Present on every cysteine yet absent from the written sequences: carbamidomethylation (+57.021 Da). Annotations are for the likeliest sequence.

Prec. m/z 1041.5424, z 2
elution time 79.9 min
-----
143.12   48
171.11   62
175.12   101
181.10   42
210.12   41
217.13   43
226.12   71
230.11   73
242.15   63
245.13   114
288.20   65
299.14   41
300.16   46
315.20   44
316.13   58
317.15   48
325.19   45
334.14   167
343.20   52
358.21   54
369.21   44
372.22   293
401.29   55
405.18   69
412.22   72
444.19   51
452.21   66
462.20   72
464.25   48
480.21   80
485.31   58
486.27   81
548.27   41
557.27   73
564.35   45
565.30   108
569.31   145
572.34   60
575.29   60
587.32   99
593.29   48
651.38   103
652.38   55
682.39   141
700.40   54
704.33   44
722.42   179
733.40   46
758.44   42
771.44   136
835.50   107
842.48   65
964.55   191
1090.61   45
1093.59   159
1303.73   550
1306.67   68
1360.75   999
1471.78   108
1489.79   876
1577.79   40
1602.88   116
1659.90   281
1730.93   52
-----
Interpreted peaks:
  175.12 y1 +R
  288.20 y2 +L
  401.29 y3 +I
  564.35 y4 +Y
  651.38 y5 +S
  722.42 y6 +A
  835.50 y7 +I
  964.55 y8 +E
  1093.59 y9 +E
  1303.73 y11 +PL
  1360.75 y12 +G
  1489.79 y13 +E
  1602.88 y14 +I
  1659.90 y15 +G
  1730.93 y16 +A
  480.21 b5
  593.29 b6 +I
  1471.78 y13-H2O
  334.14 b3-H2O
  405.18 b4-H2O
  462.20 b5-H2O
  575.29 b6-H2O
  704.33 b7-H2O
  452.21 a5
  565.30 a6
  143.12 internal GI-CO
  171.11 internal GI
  230.11 internal TAG
  242.15 internal AGI
  300.16 internal GIE
  317.15 internal STAG
  343.20 internal TAGI
Best match: YSTAGIEGPLEEIASYILR
ID confidence: confident
Modifications: none | Molecular formula: C94H148N22O31 | Error: +1.0 ppm | Protein: NAD kinase (nadK, Q0KCJ8) | Residues the ladder does not order: Y1-T3, P9-L10

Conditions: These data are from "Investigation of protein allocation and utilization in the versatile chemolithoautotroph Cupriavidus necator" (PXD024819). Taxonomy: Cupriavidus necator H16. Experimental condition: strain: H16 (DSM 428); genome: GCA_000009285.2; material: whole cells; setting: chemostat steady state; medium: minimal medium, ammonium limitation (fructose carbon source); dilution rate: 0.25 per hour. Proteolysis: trypsin. Run on Q Exactive HF, fragmented with HCD.